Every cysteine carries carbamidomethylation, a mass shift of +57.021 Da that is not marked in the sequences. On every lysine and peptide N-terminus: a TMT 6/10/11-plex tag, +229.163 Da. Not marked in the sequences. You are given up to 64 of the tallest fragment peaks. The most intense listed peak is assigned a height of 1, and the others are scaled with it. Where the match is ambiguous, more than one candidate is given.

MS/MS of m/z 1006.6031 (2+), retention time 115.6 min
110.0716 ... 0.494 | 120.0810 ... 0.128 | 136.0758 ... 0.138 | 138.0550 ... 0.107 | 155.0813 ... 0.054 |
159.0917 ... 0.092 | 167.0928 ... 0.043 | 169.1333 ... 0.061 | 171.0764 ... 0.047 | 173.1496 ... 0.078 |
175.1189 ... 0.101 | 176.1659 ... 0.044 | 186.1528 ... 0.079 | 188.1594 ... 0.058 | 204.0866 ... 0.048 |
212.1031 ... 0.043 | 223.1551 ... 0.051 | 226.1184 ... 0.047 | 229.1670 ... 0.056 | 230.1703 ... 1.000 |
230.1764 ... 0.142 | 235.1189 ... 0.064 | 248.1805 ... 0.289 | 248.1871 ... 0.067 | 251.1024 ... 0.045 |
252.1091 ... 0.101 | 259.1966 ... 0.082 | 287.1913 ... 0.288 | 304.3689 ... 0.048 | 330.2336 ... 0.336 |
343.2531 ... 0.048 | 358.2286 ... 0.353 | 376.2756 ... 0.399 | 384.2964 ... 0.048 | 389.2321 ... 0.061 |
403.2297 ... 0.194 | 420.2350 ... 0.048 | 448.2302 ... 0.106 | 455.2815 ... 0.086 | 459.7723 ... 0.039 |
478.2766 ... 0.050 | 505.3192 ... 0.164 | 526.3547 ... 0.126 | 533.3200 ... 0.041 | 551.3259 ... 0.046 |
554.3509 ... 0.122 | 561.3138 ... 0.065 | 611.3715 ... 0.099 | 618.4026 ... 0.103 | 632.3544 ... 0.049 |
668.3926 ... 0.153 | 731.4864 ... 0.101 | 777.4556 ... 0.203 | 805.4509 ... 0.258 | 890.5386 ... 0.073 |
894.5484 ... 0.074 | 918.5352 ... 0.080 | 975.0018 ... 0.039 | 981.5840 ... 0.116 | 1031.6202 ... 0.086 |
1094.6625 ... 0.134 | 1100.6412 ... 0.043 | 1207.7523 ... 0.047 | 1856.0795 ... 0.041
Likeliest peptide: GAPVGGHILSYLLEK 99%
PTMs: only the fixed ones | Molecular formula: C88[13C]8H156N20[15N]2O24 | Mass error: +2.2 ppm | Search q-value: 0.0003 | Precursor neutral mass: 2011.192 Da | Order not shown by the fragments: none
Fragment annotation: 110.0716: imm. H | 136.0758: imm. Y | 230.1703: tag ion | 251.1024: internal-SY | 252.1091: internal-GGH | 259.1966: a1 | 287.1913: b1 | 330.2336: a2 | 358.2286: b2 | 376.2756: y1 | 403.2297: b7++ | 448.2302: internal-PVGGH | 455.2815: b3 | 459.7723: b8++ | 505.3192: y2 | 526.3547: a4 | 554.3509: b4 | 561.3138: internal-PVGGHI | 611.3715: b5 | 618.4026: y3 | 632.3544: b11-H2O++ | 668.3926: b6 | 731.4864: y4 | 777.4556: a7 | 805.4509: b7 | 890.5386: a8 | 894.5484: y5 | 918.5352: b8 | 981.5840: y6 | 1031.6202: b9 | 1094.6625: y7 | 1100.6412: b10-H2O | 1207.7523: y8

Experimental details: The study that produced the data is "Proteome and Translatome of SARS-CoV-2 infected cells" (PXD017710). The sample comes from Homo sapiens. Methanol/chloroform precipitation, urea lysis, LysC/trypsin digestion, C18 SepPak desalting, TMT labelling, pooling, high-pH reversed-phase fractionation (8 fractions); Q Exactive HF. Sample conditions: run type: fraction series; material: cells; fraction: 8. Proteins were cut into peptides with trypsin. Fragmentation was carried out by HCD, with Q Exactive HF as the instrument.